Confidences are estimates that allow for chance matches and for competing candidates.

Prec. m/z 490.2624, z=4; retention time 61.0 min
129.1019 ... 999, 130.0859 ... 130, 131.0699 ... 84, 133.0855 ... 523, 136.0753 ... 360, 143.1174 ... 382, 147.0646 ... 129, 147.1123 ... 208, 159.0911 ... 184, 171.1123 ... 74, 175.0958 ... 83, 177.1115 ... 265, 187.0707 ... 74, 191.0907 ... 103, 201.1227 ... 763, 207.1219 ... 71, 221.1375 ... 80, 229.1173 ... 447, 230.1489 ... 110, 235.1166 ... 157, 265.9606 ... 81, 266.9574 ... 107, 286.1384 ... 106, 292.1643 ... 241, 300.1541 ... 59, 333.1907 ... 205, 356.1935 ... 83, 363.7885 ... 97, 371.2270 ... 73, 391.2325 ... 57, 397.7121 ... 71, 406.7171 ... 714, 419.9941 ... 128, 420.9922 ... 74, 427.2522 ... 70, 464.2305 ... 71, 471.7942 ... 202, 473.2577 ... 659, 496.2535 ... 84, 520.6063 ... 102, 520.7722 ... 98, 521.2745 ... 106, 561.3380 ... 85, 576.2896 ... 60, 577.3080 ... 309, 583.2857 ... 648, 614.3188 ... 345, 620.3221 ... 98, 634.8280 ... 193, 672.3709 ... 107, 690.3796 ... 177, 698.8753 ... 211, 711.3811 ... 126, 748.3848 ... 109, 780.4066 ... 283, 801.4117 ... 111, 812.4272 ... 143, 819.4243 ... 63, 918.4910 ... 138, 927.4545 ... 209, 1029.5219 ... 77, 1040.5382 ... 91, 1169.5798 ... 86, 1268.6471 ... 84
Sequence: VEGIYKVEIDTKSYWK
Estimated confidence: likely
Close rivals: VEGLYKVELDTKSYWK [long shot]
Precursor neutral mass: 1957.020 Da
Marked peaks for the first candidate: y_1 (147.11) | y_2 (333.19) | y_3 (496.25) | y_4 (583.29) | y_5 (711.38) | y_5++ (356.19) | y_6 (812.43) | y_6++ (406.72) | y_7 (927.45) | y_7++ (464.23) | y_8 (1040.54) | y_8++ (520.77) | y_9 (1169.58) | y_10 (1268.65) | y_10++ (634.83) | y_11++ (698.88) | y_12++ (780.41) | y_12+++ (520.61) | y_14+++ (577.31) | y_15+++ (620.32) | b_2 (229.12) | b_3 (286.14) | b_6 (690.38) | b_8 (918.49) | y_1-H2O (129.10) | y_1-NH3 (130.09) | y_6-H2O++ (397.71) | y_9-H2O++ (576.29) | b_6-H2O (672.37) | a_2 (201.12) | internal-GI-CO (143.12) | internal-GI (171.11) | internal-EG (187.07) | internal-TK (230.15) | internal-YK (292.16) | internal-EGI (300.15) | internal-YKV (391.23) | immonium Y (136.08) | immonium W (159.09) | y_8++ M+1 (521.27)

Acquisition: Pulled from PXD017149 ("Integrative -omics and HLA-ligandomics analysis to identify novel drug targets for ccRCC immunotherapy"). organism=Homo sapiens. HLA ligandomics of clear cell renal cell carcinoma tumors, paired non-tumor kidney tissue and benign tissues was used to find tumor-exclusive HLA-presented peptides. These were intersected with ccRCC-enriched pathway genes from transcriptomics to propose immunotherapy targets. Sample conditions: material: tumor tissue; clinical group: clear cell renal cell carcinoma; extract: HLA class II peptides (Tü39 and L243 immunoprecipitation). A protease was not used on the sample before the peptides were measured. Mass spectrometer: LTQ Orbitrap. Fragmentation method: HCD.